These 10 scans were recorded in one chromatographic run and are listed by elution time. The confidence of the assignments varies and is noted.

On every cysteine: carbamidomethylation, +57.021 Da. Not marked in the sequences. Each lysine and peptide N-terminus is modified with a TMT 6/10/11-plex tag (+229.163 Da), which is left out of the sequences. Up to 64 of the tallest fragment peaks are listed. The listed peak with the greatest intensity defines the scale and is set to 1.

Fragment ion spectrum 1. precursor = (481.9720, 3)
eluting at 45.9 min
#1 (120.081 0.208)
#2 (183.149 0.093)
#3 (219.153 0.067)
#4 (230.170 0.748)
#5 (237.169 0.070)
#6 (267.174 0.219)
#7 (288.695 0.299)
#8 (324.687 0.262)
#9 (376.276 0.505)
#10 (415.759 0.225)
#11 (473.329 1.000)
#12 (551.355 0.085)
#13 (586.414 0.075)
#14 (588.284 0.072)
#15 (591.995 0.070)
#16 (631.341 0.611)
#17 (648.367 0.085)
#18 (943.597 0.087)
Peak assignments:
473.329 y2
230.170 tag ion
631.341 b3-NH3
376.276 y1
324.687 b3++
267.174 b2++
120.081 imm. F
648.367 b3
586.414 y3
237.169 y2++
Leading candidate: FRDPLLPK
How sure: high, 99%
PTMs: only the fixed ones | Formula: C63[13C]8H116N14[15N]2O15 | Precursor error: -5.1 ppm | Share of listed intensity explained: 79% | Precursor neutral mass: 1442.894 Da

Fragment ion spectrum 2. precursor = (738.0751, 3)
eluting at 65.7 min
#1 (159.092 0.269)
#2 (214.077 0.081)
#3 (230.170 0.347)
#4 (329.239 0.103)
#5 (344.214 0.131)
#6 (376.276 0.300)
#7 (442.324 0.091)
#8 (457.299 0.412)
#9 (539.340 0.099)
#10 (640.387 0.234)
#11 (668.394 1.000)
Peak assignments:
668.394 b4
457.299 b2
230.170 tag ion
376.276 y1
159.092 imm. W
640.387 y3
344.214 b1
539.340 y2
Leading candidate: NLPNPPPLWGEQTYK
How sure: fairly high, 90%
PTMs: only the fixed ones | Formula: C98[13C]8H160N22[15N]2O27 | Precursor error: -2.7 ppm | Share of listed intensity explained: 91% | Precursor neutral mass: 2211.203 Da

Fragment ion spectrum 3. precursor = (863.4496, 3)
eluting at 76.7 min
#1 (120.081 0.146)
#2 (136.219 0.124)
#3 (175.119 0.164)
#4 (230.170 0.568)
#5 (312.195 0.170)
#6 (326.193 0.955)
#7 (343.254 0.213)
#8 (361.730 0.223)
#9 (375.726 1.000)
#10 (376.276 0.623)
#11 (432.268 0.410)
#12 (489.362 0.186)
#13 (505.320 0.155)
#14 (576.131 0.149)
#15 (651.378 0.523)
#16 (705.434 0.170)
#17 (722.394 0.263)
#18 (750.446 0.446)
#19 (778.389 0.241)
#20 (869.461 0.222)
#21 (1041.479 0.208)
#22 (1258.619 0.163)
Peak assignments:
375.726 b5++
326.193 b4++
230.170 tag ion
651.378 b4
750.446 b5
432.268 b6++
778.389 y7
343.254 b1
175.119 y1
120.081 imm. F
Leading candidate: LHGNVIVLGAGDTAFDCATSALR with an M+1 precursor
How sure: fairly high, 90%
PTMs: only the fixed ones | Formula: C109[13C]4H184N31[15N]O35S | Share of listed intensity explained: 64% | Precursor neutral mass: 2587.327 Da (M+1 peak)

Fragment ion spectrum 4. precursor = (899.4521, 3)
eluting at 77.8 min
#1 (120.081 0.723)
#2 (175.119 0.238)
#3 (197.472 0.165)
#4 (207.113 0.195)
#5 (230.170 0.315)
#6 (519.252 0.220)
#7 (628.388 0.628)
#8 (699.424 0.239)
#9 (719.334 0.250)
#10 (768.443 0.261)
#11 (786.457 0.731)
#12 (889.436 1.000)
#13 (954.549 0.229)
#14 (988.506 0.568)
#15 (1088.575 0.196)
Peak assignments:
889.436 y8
786.457 b6
120.081 imm. F
628.388 b4
988.506 y9
230.170 tag ion
768.443 b6-H2O
719.334 y6
699.424 b5
175.119 y1
954.549 b8-H2O
519.252 y4
Leading candidate: LLGDASVSFTNNCVVGIEANTER with an M+1 precursor
How sure: fairly high, 85%
PTMs: only the fixed ones | Formula: C111[13C]4H188N31[15N]O40S | Share of listed intensity explained: 91% | Precursor neutral mass: 2695.334 Da (M+1 peak)

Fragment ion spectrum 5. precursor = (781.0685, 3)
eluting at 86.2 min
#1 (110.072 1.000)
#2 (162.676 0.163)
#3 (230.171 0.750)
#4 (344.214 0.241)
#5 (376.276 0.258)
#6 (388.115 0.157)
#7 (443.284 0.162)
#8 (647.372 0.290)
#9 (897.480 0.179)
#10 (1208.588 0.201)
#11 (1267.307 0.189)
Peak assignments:
110.072 imm. H
230.171 tag ion
647.372 b4
376.276 y1
344.214 b1
1208.588 b8
443.284 b2
Leading candidate: NVFGPWYDHVNGYWK with an M+1 precursor
How sure: medium, 80%
Other possibilities: NVFGPWYDHVN[+0.9840]GYWK, very low, 10%
The 1 Da shift has two readings: isotope or deamidation.
Precursor neutral mass: 2340.184 Da (M+1 peak)

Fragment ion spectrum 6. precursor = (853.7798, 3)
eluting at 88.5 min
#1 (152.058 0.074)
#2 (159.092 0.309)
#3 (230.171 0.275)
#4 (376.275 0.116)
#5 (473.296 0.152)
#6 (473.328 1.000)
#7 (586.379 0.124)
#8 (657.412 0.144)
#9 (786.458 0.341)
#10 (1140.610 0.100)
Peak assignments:
473.328 y2
786.458 y5
159.092 imm. W
230.171 tag ion
657.412 y4
376.275 y1
Leading candidate: SM[+15.9949]GAPAVENRASIWGESPPK with an M+1 precursor
How sure: very low, 20%
Other possibilities: SMGAPAVENRASIWGESP[+15.9949]PK with an M+1 precursor, very low, 15%; SM[+15.9949]GAPAVEN[+0.9840]RASIWGESPPK, very low, 10%; SMGAP[+15.9949]AVENRASIWGESPPK with an M+1 precursor, very low, 10%
Precursor neutral mass: 2558.318 Da (M+1 peak)

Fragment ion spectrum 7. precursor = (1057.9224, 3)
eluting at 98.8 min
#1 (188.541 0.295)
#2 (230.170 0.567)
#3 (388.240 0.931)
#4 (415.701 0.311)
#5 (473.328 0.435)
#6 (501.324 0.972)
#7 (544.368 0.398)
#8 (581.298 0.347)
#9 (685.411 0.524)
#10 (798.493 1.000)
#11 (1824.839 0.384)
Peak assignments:
798.493 b6
501.324 b3
388.240 b2
230.170 tag ion
685.411 b5
473.328 a3
544.368 y3
581.298 int PPSVAE
Leading candidate: ASIPSLPPSVAEFVSGAAAECKPAK
How sure: low, 60%
Precursor neutral mass: 3170.745 Da

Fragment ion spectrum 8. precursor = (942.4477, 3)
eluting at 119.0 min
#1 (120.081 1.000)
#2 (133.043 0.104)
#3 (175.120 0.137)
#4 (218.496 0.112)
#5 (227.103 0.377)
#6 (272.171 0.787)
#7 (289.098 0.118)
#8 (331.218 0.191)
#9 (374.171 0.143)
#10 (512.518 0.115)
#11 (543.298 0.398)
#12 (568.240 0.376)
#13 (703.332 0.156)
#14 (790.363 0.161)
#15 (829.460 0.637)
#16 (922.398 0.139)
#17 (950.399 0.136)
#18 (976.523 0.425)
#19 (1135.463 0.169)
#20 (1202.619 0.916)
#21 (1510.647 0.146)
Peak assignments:
120.081 imm. F
1202.619 y10
272.171 y2
829.460 y7
976.523 y8
543.298 b3
227.103 int PE
331.218 b1
1135.463 b8
790.363 b5
703.332 b4
1510.647 b11
374.171 int PEF
922.398 a6
175.120 y1
950.399 b6
289.098 int CQ
133.043 imm. C(cam)
Leading candidate: TPDCSCQGFIDLPEFPFALEPR
How sure: high, 99%
PTMs: only the fixed ones | Formula: C124[13C]4H190N29[15N]O38S2 | Precursor error: -6.7 ppm | Share of listed intensity explained: 91% | Precursor neutral mass: 2824.321 Da

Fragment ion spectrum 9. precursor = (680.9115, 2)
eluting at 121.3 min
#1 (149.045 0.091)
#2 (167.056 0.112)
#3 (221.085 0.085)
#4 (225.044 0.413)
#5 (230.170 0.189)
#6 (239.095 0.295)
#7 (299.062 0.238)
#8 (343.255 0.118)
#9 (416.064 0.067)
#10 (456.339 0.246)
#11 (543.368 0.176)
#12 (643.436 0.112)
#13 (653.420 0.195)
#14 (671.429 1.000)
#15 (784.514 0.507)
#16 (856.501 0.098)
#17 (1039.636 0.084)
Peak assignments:
671.429 b4
784.514 b5
456.339 b2
653.420 b4-H2O
230.170 tag ion
543.368 b3
343.255 b1
643.436 a4
1039.636 b8-H2O
Leading candidate: LISQIVSSITA
How sure: high, 99%
PTMs: only the fixed ones | Formula: C58[13C]4H110N13[15N]O19 | Precursor error: -6.7 ppm | Share of listed intensity explained: 65% | Precursor neutral mass: 1359.808 Da

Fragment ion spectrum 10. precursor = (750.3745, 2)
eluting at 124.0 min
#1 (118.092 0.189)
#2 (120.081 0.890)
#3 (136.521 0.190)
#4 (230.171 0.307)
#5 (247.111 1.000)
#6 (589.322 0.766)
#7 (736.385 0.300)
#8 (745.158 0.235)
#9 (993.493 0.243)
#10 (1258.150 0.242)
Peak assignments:
247.111 y2
120.081 imm. F
589.322 b3
230.171 tag ion
736.385 b4
993.493 b6
Leading candidate: MLDFEQFLPM
How sure: fairly high, 90%
PTMs: only the fixed ones | Formula: C67[13C]4H107N12[15N]O18S2 | Precursor error: -3.9 ppm | Share of listed intensity explained: 80% | Precursor neutral mass: 1498.734 Da

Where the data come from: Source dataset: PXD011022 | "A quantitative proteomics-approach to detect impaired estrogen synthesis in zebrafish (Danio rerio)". Species of origin: Danio rerio. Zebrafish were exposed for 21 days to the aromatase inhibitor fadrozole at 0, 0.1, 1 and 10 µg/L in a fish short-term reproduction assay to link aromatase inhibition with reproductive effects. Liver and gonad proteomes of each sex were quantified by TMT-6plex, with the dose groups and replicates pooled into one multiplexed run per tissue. Experimental condition: material: liver; time: 21 days exposure. Proteins were cut into peptides with trypsin. Mass spectrometer: Q Exactive.